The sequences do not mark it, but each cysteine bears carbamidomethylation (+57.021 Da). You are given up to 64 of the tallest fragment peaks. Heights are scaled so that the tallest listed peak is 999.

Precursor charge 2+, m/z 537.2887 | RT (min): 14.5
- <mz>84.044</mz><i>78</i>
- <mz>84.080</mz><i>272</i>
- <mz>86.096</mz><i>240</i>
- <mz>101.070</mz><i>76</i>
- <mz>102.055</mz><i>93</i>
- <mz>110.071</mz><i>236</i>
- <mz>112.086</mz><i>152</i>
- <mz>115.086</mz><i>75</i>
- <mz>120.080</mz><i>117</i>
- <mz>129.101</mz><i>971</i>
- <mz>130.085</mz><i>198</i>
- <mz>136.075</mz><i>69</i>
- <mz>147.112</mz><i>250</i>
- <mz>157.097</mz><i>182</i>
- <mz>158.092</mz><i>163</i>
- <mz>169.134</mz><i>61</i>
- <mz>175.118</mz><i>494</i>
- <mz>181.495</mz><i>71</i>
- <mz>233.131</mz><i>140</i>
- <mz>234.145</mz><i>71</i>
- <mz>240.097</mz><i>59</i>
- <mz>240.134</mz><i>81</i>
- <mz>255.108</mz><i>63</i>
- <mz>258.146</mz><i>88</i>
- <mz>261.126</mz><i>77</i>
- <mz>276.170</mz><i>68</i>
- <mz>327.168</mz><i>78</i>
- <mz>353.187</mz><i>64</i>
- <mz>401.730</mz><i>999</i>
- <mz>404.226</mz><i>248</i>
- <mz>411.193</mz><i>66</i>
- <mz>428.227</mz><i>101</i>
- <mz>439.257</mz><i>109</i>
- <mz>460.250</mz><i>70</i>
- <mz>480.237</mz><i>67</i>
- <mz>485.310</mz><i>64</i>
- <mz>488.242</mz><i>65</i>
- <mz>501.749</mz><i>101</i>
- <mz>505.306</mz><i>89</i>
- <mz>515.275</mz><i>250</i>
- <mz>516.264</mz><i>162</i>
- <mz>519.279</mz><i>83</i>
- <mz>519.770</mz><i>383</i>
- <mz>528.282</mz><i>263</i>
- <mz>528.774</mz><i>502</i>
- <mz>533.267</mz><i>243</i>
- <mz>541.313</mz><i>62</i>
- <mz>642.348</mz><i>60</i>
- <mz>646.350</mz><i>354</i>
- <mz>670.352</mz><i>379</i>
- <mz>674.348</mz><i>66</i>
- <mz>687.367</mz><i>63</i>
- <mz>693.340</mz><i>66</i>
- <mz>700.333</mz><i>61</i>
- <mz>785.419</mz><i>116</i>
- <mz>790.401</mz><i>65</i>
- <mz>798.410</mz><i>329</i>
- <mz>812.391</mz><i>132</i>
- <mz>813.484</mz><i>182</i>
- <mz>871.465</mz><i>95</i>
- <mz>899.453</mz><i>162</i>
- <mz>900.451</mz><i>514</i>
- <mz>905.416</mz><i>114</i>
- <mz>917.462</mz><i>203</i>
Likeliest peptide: GVDRLEQTR
ID confidence: 99%
Mods: none
Molecular formula: C43H76N16O16
Monoisotopic mass: 1072.5625 Da
Mass error: +0.3 ppm
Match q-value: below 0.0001
Protein's organism: Toxoplasma gondii
Neutral mass: 1072.563 Da
Labelled peaks:
| m/z | ion |
|---|---|
| 84.04 | Imm-E-H2O |
| 86.10 | Imm-L/I |
| 101.07 | Imm-Q |
| 102.06 | Imm-E |
| 112.09 | Imm-R-NH3 |
| 129.10 | a2 |
| 157.10 | b2 |
| 158.09 | y1-NH3 |
| 175.12 | y1 |
| 276.17 | y2 |
| 327.17 | b6-NH3(2+) |
| 401.73 | y6(2+) |
| 404.23 | y3 |
| 411.19 | b4-NH3 |
| 428.23 | b4 |
| 528.28 | precursor-H2O(2+) |
| 528.77 | precursor-NH3(2+) |
| 533.27 | y4 |
| 541.31 | b5 |
| 646.35 | y5 |
| 670.35 | b6 |
| 785.42 | y6-NH3 |
| 798.41 | b7 |
| 871.47 | a8 |
| 899.45 | b8 |
| 900.45 | y7-NH3 |

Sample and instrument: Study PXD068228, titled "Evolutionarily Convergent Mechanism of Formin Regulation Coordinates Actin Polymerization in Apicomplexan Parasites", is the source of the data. The sample under study is from Toxoplasma gondii ME49. The sample: strain: ME49; extract: in-gel tryptic digest. The proteins underwent trypsin digestion. These spectra were measured on Orbitrap Eclipse.